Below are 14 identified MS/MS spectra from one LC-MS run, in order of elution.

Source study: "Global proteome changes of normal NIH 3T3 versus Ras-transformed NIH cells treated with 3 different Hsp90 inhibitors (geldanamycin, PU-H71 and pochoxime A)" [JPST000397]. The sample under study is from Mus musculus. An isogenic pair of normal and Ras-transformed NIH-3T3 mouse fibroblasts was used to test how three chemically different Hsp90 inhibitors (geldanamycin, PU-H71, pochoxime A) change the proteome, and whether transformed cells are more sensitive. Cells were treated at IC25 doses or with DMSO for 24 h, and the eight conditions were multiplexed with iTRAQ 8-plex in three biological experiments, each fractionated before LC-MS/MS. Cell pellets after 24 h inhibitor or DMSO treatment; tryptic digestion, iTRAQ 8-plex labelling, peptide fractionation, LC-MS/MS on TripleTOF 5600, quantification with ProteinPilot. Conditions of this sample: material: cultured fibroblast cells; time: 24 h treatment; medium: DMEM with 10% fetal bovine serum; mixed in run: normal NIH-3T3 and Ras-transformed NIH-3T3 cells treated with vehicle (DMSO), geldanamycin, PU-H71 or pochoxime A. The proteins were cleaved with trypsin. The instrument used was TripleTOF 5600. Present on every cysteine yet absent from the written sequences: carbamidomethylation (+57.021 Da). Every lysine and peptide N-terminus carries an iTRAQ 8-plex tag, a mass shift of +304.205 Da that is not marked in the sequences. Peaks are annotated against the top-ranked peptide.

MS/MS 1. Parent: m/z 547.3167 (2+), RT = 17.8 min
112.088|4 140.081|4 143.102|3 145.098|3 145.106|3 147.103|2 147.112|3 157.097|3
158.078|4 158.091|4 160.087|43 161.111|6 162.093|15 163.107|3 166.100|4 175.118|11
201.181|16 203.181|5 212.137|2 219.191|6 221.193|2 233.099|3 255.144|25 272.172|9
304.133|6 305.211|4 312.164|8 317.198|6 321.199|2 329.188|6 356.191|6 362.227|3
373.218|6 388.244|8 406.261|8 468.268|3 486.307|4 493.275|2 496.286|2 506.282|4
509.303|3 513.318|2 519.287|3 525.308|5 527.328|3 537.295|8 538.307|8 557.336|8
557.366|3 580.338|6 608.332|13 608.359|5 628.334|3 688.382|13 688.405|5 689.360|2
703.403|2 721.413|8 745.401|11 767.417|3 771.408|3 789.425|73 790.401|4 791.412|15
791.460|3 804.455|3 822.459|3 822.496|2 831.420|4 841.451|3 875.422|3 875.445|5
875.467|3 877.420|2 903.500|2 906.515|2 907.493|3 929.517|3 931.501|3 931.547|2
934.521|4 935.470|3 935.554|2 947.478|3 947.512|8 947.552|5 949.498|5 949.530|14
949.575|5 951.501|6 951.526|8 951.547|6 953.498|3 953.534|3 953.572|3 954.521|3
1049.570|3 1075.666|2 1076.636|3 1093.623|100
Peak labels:
ion	m/z
y_1+ +R	175.118
y_2+ +P	272.172
y_3+ +T	373.218
y_4+ +I	486.307
y_5+ +A	557.336
y_6+ +M	688.382
b_1+ +T	406.261
b_2+ +M	537.295
b_3+ +A	608.332
b_4+ +I	721.413
b_5+ +T	822.459
y_1-NH3+	158.091
y_2-NH3+	255.144
y_3-NH3+	356.191
b_2-H2O+	519.287
b_4-H2O+	703.403
b_5-H2O+	804.455
a_2+	509.303
a_3+	580.338
precursor-H2O++	538.307
precursor+	1093.623
Imm-R-NH3	112.088
intact tag	305.211
Shortlist:
#1 TMAITPR | almost certain
Calculated monoisotopic mass: 1092.6268 Da; Bonds covered: 6 of 6

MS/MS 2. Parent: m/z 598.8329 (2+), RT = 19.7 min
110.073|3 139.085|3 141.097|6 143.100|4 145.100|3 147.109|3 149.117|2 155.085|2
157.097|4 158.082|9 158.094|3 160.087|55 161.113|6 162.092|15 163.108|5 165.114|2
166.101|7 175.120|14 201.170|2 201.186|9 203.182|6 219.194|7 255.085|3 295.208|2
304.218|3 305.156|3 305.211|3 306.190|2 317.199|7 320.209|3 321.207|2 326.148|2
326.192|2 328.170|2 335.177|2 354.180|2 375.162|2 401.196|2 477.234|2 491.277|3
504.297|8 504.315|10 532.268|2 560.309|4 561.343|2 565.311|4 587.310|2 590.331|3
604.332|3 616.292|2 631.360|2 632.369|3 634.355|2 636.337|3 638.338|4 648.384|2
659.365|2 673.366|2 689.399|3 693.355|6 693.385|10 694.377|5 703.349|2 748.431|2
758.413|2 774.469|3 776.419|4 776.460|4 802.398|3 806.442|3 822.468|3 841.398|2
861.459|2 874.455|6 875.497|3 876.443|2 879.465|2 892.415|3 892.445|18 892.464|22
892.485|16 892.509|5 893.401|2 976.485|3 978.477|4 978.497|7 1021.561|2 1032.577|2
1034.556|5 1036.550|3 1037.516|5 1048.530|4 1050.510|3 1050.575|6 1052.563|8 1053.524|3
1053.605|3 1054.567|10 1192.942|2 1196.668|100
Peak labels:
ion	m/z
y_1+ +R	175.120
y_5+	636.337
y_6+ +G	693.355
b_2+ +QA	504.315
b_4+ +GQ	689.399
b_5+ +S	776.419
b_6+ +V	875.497
y_1-NH3+	158.094
y_2-NH3+	305.156
b_5-H2O+	758.413
a_5+	748.431
precursor-NH3++	590.331
precursor+	1196.668
Shortlist:
#1 QAGQSVFR | highly likely
Calculated monoisotopic mass: 1195.6616 Da; Bonds covered: 6 of 7

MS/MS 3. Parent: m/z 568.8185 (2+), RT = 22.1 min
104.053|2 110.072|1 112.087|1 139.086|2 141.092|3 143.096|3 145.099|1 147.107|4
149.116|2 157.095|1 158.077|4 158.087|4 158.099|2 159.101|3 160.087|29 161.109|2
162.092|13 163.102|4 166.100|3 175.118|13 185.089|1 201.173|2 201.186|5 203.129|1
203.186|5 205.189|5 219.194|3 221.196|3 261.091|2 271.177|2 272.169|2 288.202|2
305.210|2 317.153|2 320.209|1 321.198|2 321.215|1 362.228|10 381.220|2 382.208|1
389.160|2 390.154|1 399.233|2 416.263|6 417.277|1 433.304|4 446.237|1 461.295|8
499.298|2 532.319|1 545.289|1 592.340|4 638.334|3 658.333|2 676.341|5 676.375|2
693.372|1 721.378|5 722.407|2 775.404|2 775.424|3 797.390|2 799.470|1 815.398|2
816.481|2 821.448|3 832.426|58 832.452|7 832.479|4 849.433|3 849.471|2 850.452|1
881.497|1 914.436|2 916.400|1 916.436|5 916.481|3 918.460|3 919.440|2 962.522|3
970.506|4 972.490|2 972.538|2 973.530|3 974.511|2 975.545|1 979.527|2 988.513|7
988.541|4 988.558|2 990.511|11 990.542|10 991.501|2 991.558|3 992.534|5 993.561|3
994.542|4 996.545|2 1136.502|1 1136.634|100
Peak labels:
ion	m/z
y_1+ +R	175.118
y_2+ +L	288.202
y_3+ +Q	416.263
y_5+ +ME	676.341
y_6+ +V	775.404
b_1+ +G	362.228
b_2+ +V	461.295
b_3+ +M	592.340
b_4+ +E	721.378
b_5+ +Q	849.433
b_6+ +L	962.522
y_2-NH3+	271.177
y_3-NH3+	399.233
y_5-H2O+	658.333
b_5-NH3+	832.426
a_2+	433.304
a_5+	821.448
precursor+	1136.634
Imm-M	104.053
Imm-R-NH3	112.087
intact tag	305.210
Shortlist:
#1 GVMEQLR | almost certain
Calculated monoisotopic mass: 1135.6326 Da; Bonds covered: 6 of 6

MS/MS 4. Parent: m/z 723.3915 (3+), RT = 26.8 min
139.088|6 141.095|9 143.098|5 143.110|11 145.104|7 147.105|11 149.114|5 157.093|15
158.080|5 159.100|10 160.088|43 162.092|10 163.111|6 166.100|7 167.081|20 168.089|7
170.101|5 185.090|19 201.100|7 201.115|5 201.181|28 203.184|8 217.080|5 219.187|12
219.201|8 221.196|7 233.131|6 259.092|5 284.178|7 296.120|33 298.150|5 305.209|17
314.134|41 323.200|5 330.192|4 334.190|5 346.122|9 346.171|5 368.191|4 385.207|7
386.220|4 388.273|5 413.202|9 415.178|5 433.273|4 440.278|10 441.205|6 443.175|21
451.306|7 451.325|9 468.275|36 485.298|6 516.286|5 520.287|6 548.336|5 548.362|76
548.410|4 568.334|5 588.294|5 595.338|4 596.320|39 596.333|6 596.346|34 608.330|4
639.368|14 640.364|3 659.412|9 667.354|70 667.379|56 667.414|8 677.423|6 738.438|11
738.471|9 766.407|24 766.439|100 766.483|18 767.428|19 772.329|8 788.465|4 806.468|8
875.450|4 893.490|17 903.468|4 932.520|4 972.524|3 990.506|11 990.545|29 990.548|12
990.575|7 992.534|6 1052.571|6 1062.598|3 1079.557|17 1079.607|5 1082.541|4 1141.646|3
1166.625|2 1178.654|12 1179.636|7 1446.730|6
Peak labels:
ion	m/z
y_1+ +K	451.325
y_2+ +P	548.362
y_3+ +E	677.423
y_4+ +E	806.468
y_5+ +S	893.490
y_6+ +P	990.545
b_1+ +Y	468.275
b_2+ +Q	596.333
b_3+ +A	667.379
b_4+ +V	766.439
b_7+ +PSE	1079.557
b_8+ +V	1178.654
y_3-H2O+	659.412
y_6-H2O+	972.524
b_6-H2O+	932.520
a_1+	440.278
a_2+	568.334
a_3+	639.368
int PSE	314.134
int VPSE	413.202
int PSEE	443.175
Shortlist:
#1 YQAVPSEVPSEEPK | almost certain
Calculated monoisotopic mass: 2167.1622 Da; Bonds covered: 11 of 13

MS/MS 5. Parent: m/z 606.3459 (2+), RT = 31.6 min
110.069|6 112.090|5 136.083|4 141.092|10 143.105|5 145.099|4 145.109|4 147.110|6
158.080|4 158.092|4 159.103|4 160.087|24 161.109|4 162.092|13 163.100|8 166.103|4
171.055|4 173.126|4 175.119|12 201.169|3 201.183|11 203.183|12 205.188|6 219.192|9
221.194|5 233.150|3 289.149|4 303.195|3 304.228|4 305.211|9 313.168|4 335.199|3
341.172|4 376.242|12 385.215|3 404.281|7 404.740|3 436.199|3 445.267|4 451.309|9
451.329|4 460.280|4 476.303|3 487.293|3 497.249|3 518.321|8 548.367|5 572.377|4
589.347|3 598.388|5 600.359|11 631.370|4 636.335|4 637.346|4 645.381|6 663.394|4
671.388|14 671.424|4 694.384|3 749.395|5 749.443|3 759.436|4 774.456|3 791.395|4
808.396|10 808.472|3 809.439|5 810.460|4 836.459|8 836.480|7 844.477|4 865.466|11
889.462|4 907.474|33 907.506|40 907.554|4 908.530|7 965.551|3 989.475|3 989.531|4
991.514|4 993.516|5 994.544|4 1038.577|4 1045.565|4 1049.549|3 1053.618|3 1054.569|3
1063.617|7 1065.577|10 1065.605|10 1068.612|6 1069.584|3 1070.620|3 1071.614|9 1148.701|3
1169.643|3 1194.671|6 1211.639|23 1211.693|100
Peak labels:
ion	m/z
y_1+ +R	175.119
y_5+	636.335
y_6+ +L	749.443
y_7+ +S	836.459
b_1+ +A	376.242
b_4+ +SLS	663.394
b_5+ +F	810.460
y_1-NH3+	158.092
y_3-NH3+	385.215
b_2-H2O+	445.267
b_4-H2O+	645.381
a_3+	548.367
precursor+	1211.693
intact tag	305.211
Shortlist:
#1 ASLSFLNR | highly likely
Calculated monoisotopic mass: 1210.6977 Da; Bonds covered: 6 of 7

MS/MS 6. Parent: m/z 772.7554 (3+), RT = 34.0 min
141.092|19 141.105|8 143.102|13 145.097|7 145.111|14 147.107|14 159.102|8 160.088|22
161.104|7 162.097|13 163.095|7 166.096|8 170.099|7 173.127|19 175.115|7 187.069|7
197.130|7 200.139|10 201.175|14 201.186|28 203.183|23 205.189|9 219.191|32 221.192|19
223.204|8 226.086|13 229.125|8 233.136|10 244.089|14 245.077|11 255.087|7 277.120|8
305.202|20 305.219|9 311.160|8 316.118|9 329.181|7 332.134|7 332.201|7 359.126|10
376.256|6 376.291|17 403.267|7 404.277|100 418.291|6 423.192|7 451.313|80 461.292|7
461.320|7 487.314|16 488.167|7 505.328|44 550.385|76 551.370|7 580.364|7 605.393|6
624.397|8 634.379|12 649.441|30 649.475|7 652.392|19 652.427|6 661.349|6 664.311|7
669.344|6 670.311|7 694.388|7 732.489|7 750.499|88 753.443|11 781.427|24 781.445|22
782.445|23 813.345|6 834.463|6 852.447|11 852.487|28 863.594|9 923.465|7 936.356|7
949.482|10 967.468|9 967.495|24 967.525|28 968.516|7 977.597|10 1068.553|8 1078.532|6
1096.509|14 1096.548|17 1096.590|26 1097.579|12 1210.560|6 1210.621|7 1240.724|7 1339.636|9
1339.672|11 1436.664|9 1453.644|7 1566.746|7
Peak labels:
ion	m/z
y_1+ +K	451.313
y_2+ +V	550.385
y_4+ +TV	750.499
y_5+ +I	863.594
b_1+ +V	404.277
b_2+ +T	505.328
b_3+ +F	652.392
b_4+ +E	781.445
b_5+ +A	852.487
b_6+ +D	967.495
b_7+ +E	1096.548
b_9+ +NE	1339.636
b_11+ +NI	1566.746
y_4-H2O+	732.489
b_2-H2O+	487.314
b_3-H2O+	634.379
b_5-H2O+	834.463
b_6-H2O+	949.482
b_7-H2O+	1078.532
b_10-NH3+	1436.664
a_1+	376.291
a_3+	624.397
a_4+	753.443
a_7+	1068.553
int DE	245.077
int FE	277.120
int NIT	329.181
Shortlist:
#1 VTFEADENENITVVK | almost certain
Calculated monoisotopic mass: 2315.2470 Da; Bonds covered: 12 of 14

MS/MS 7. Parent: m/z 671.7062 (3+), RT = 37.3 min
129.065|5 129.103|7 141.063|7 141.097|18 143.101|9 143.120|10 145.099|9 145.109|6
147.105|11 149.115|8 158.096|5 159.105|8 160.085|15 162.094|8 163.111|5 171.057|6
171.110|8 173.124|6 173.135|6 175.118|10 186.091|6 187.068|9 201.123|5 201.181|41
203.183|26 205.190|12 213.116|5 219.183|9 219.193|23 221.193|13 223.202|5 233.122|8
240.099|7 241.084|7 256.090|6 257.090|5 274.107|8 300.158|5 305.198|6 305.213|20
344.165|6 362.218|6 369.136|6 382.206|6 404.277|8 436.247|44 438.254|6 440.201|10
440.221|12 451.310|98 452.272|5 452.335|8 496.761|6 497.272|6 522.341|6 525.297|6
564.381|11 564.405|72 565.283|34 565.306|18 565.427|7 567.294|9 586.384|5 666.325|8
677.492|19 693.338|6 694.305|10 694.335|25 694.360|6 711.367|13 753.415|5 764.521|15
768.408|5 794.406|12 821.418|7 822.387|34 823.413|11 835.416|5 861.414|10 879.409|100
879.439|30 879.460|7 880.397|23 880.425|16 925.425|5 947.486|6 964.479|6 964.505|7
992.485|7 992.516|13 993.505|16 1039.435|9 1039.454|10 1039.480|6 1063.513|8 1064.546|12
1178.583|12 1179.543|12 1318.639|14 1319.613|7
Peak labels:
ion	m/z
y_1+ +K	451.310
y_2+ +L	564.405
y_3+ +L	677.492
y_4+ +S	764.521
b_1+ +M	436.247
b_2+ +E	565.306
b_3+ +E	694.335
b_4+ +Q	822.387
b_5+ +G	879.409
b_6+ +L	992.516
b_8+ +AD	1178.583
b_5-H2O+	861.414
b_10-H2O+	1318.639
b_10-NH3+	1319.613
a_4+	794.406
a_6+	964.505
int DAS	274.107
int LAD	300.158
intact tag	305.213
Shortlist:
#1 MEEQGLADASLLK | almost certain
Calculated monoisotopic mass: 2012.1074 Da; Bonds covered: 11 of 12

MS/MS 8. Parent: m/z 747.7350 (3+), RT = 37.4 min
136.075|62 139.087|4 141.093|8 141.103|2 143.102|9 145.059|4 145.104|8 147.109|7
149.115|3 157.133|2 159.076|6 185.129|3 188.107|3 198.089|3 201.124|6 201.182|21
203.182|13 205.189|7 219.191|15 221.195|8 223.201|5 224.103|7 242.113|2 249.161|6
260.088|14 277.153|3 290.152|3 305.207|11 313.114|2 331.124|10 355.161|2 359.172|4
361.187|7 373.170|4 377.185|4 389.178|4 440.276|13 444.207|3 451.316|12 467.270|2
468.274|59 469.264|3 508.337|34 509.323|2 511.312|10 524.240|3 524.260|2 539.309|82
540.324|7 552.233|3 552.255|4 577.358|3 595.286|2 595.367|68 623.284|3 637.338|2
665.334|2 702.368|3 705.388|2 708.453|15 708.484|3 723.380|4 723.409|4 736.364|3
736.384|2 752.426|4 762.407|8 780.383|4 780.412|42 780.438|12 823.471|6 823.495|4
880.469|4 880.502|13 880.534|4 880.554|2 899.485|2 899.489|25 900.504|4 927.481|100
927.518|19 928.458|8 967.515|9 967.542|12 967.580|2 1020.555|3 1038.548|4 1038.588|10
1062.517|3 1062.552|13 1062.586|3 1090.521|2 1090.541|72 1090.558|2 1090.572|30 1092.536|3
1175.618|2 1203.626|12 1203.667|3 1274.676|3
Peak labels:
ion	m/z
y_1+ +K	451.316
y_2+ +G	508.337
y_3+ +S	595.367
y_4+ +I	708.453
y_5+ +D	823.471
y_6+ +G	880.502
y_7+ +S	967.542
b_1+ +Y	468.274
b_2+ +A	539.309
b_5+ +PSG	780.412
b_6+ +F	927.481
b_7+ +Y	1090.558
b_8+ +I	1203.626
b_9+ +A	1274.676
y_3-H2O+	577.358
y_8-H2O+	1020.555
b_4-H2O+	705.388
b_5-H2O+	762.407
a_1+	440.276
a_2+	511.312
a_5+	752.426
a_6+	899.489
a_7+	1062.552
int SG	145.059
int IA-CO	157.133
int AS	159.076
int IA	185.129
int IS	201.124
int PSG-H2O	224.103
int PSG	242.113
int YI-CO	249.161
int SGD	260.088
int YI	277.153
int ASGD	331.124
int SGDI	373.170
int PSGF	389.178
Imm-Y	136.075
Shortlist:
#1 YAPSGFYIASGDISGK | almost certain
Calculated monoisotopic mass: 2240.1939 Da; Bonds covered: 13 of 15

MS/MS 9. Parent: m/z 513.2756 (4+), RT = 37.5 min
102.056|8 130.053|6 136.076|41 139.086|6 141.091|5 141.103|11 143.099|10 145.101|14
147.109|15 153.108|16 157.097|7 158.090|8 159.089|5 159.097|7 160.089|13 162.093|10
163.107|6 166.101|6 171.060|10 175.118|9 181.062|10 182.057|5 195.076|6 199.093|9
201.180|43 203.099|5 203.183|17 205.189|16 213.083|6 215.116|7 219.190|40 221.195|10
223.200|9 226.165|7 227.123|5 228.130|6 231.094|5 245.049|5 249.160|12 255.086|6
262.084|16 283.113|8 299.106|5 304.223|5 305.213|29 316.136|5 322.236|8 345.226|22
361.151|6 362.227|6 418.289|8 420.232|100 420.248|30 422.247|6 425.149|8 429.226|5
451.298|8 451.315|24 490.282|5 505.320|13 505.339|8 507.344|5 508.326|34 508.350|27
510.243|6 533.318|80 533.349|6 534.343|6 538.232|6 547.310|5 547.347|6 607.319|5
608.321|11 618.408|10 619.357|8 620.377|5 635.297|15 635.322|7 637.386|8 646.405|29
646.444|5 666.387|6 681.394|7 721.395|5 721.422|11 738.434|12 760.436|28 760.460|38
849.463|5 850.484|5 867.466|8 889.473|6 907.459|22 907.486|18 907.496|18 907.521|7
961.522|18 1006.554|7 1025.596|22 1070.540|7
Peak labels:
ion	m/z
y_1+ +K	451.315
y_1++	226.165
y_3+ +EG	637.386
y_4+ +T	738.434
y_5+ +E	867.466
b_1+ +D	420.232
b_2+ +L	533.318
b_3+ +L	646.405
b_4+ +N	760.460
b_5+ +M[+15.9949]	907.486
b_6+ +Y	1070.540
y_4-NH3+	721.395
y_5-H2O+	849.463
b_5-H2O+	889.473
b_6-CH4SO+	1006.554
a_2+	505.320
a_3+	618.408
int NM[+15.9949]Y	425.149
int LNM[+15.9949]Y	538.232
Imm-E	102.056
Imm-Y	136.076
intact tag	305.213
Shortlist:
#1 DLLNM[+15.9949]YIETEGK | almost certain
Calculated monoisotopic mass: 2049.0914 Da; Bonds covered: 10 of 11

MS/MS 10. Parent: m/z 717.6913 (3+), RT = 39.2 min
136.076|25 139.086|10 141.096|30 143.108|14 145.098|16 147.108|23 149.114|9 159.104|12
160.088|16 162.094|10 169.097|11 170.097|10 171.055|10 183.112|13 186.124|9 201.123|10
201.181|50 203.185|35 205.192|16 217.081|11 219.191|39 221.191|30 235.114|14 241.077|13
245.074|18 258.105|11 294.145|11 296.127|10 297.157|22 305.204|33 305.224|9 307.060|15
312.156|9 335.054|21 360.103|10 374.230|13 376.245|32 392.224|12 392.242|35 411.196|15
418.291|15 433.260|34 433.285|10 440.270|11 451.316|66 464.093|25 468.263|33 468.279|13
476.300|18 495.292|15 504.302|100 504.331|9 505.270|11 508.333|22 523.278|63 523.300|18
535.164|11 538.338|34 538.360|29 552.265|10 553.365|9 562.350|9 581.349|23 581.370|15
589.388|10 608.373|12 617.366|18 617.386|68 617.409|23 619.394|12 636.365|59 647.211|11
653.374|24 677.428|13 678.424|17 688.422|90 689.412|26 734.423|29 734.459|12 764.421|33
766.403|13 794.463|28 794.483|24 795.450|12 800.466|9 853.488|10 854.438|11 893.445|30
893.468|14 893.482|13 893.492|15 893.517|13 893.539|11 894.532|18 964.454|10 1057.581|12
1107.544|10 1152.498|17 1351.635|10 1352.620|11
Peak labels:
ion	m/z
y_1+ +K	451.316
y_2+ +S	538.338
y_3+ +D	653.374
b_1+ +S	392.242
b_2+ +M	523.278
b_3+ +I	636.365
b_4+ +Q	764.421
b_5+ +E	893.468
b_7+ +VD	1107.544
b_9+ +ED	1351.635
b_2-H2O+	505.270
a_2+	495.292
a_3+	608.373
Shortlist:
#1 SMIQEVDEDFDSK | almost certain
Calculated monoisotopic mass: 2150.0663 Da; Bonds covered: 10 of 12

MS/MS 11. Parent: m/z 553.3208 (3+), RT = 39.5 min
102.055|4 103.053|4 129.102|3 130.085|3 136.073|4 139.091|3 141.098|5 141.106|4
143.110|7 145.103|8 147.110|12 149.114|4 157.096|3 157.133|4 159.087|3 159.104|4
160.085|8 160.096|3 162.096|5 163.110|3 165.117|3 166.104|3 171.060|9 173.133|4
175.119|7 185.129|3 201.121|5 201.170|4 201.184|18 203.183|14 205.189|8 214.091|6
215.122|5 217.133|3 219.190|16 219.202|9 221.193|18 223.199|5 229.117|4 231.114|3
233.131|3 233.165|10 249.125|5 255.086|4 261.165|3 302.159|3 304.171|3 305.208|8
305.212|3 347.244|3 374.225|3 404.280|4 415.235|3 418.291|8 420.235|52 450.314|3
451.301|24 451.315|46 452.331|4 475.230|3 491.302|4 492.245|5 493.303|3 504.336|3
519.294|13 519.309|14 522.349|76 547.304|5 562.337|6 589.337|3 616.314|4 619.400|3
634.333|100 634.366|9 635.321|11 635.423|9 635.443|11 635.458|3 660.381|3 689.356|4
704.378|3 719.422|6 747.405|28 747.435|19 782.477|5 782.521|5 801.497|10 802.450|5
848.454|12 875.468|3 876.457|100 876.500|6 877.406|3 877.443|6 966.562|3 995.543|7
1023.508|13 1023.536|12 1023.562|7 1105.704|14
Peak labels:
ion	m/z
y_1+ +K	451.315
y_2+ +A	522.349
y_3+ +L	635.443
y_4+ +F	782.521
b_1+ +D	420.235
b_2+ +V	519.309
b_3+ +D	634.333
b_4+ +L	747.405
b_5+ +E	876.457
b_6+ +F	1023.536
b_3-H2O+	616.314
a_4+	719.422
int LA-CO	157.133
int LA	185.129
int DL-CO	201.121
int DL	229.117
Imm-E	102.055
intact tag	305.212
Shortlist:
#1 DVDLEFLAK | almost certain
Calculated monoisotopic mass: 1656.9548 Da; Bonds covered: 8 of 8

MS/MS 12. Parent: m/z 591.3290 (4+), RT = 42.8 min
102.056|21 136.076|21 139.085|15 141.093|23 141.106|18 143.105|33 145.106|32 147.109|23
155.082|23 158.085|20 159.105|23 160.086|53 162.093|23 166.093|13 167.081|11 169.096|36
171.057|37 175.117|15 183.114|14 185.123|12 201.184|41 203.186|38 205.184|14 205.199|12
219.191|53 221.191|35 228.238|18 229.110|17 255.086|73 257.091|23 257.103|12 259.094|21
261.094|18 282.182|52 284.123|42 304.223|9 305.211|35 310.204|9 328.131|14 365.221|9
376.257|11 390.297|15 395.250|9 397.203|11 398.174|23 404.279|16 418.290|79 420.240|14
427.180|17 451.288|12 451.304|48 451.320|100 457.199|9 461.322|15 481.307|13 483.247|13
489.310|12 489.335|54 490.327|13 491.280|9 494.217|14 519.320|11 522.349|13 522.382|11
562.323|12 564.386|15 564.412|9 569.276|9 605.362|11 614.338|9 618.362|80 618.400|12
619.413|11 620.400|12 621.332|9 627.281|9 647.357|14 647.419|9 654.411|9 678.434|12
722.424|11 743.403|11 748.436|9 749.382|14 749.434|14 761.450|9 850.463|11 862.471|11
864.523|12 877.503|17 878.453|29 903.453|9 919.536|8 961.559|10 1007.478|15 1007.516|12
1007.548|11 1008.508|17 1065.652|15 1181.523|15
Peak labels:
ion	m/z
y_1+ +K	451.320
y_2+ +I	564.412
y_3+ +N	678.434
y_5+ +GE	864.523
y_6+ +P	961.559
b_1+ +L	418.290
b_2+ +A	489.335
b_5+ +EME	878.453
b_6+ +E	1007.516
y_4-H2O++	395.250
a_1+	390.297
a_5+	850.463
Imm-E	102.056
intact tag	305.211
Shortlist:
#1 LAEMEEPALLPGENIK | almost certain
Calculated monoisotopic mass: 2361.3075 Da; Bonds covered: 9 of 15

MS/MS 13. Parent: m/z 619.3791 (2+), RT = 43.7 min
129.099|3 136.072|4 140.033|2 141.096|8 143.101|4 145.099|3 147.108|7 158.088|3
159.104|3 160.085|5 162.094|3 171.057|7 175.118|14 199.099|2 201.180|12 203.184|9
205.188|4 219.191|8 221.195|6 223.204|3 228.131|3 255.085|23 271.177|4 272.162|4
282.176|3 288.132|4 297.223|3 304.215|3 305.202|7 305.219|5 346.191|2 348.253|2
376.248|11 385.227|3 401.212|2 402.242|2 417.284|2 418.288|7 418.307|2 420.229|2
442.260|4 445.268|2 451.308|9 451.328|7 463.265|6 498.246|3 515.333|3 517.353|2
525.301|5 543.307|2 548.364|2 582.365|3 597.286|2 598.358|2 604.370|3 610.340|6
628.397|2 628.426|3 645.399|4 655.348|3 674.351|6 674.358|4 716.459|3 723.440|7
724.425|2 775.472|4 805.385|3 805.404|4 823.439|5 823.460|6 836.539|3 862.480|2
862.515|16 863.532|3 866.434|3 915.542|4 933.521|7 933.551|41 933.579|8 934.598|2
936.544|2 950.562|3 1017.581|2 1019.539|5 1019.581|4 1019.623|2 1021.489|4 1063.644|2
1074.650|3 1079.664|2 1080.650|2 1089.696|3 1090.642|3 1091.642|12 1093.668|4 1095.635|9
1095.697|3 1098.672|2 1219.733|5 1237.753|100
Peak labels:
ion	m/z
y_1+ +R	175.118
y_3+ +NL	402.242
y_4+ +L	515.333
y_5+ +L	628.426
y_6+ +F	775.472
y_7+ +S	862.515
b_1+ +A	376.248
b_3+ +SF	610.340
b_4+ +L	723.440
b_6+ +LN	950.562
b_7+ +L	1063.644
y_2-NH3+	271.177
y_3-NH3+	385.227
b_2-H2O+	445.268
b_6-NH3+	933.521
a_1+	348.253
a_3+	582.365
precursor+	1237.753
Shortlist:
#1 ASFLLNLR | almost certain
Calculated monoisotopic mass: 1236.7497 Da; Bonds covered: 7 of 7

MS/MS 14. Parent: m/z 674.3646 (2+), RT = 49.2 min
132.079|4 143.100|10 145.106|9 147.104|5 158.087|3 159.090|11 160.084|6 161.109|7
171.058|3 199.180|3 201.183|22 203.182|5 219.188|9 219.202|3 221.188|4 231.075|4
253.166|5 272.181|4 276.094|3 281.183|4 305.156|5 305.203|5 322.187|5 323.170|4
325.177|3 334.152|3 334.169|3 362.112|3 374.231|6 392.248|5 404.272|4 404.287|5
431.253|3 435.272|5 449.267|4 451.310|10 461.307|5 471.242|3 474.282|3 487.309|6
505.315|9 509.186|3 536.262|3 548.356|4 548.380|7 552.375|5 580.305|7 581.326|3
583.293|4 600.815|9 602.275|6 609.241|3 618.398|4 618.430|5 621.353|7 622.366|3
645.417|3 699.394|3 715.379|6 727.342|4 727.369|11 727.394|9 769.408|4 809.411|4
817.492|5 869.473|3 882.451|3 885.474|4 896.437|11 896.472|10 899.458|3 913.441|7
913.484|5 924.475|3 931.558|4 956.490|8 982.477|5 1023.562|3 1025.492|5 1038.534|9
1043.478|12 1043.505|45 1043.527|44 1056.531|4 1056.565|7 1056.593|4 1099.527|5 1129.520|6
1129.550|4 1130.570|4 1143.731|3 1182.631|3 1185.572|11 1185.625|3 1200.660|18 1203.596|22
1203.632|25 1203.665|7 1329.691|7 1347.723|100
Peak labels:
ion	m/z
y_2+ +RF	322.187
y_3+ +L	435.272
y_4+ +W	621.353
y_6+ +MF	899.458
y_7+ +G	956.490
b_1+ +S	392.248
b_2+ +G	449.267
b_3+ +M	580.305
b_4+ +F	727.369
b_5+ +W	913.441
b_7+ +LR	1182.631
y_2-NH3+	305.156
b_2-H2O+	431.253
precursor+	1347.723
Imm-W	159.090
Shortlist:
#1 SGMFWLRF | highly likely
Calculated monoisotopic mass: 1346.7112 Da; Bonds covered: 7 of 7